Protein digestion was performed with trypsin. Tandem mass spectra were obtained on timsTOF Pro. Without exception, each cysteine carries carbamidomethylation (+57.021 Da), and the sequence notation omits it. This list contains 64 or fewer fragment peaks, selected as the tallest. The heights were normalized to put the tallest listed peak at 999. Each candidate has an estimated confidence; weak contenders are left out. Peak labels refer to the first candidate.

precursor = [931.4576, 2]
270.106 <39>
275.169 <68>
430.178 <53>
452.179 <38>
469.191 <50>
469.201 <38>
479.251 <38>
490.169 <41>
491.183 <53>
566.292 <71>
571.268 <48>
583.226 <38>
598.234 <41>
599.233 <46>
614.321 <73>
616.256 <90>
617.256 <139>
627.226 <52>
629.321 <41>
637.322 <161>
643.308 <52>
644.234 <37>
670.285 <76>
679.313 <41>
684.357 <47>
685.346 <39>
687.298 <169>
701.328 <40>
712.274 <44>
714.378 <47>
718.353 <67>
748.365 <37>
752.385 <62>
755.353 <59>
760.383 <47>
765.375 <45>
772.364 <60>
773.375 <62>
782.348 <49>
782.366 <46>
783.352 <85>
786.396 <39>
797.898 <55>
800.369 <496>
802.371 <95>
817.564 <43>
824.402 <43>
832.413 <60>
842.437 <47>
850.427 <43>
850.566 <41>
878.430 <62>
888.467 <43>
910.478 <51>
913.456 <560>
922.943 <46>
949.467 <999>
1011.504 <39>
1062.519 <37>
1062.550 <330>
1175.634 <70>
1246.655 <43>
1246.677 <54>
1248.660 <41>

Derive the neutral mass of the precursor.
It comes to 1860.901 Da, via (m/z − 1.00728) × 2.

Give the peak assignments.
y3 275.169, b5-H2O 469.201, y5 479.251, y6 566.292, b6-H2O 598.234, b6-NH3 599.233, b6 616.256, y7 637.322, b7 687.298, y8-NH3 748.365, y15²⁺ 752.385, y8 765.375, b8-H2O 782.366, b8-NH3 783.352, b8 800.369, b9 913.456, precursor-NH3²⁺ 922.943, y10 949.467, y11 1062.550, y12 1175.634, y13 1246.677

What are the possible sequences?
AADTQEALLPSQASGFAGK
Assignment confidence: 0.99

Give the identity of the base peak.
m/z 949.467 is labelled y10, which refers to the last 10 residues (PSQASGFAGK), charge 1+.

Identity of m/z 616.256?
m/z 616.256, ion b6, the first 6 residues (AADTQE), charge 1+.

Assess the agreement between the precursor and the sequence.
The calculated m/z equals 931.4682; accordingly, the error equals -11.3 ppm.

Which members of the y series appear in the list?
y3, y5, y6, y7, y8, y10, y11, y12, y13 and y15.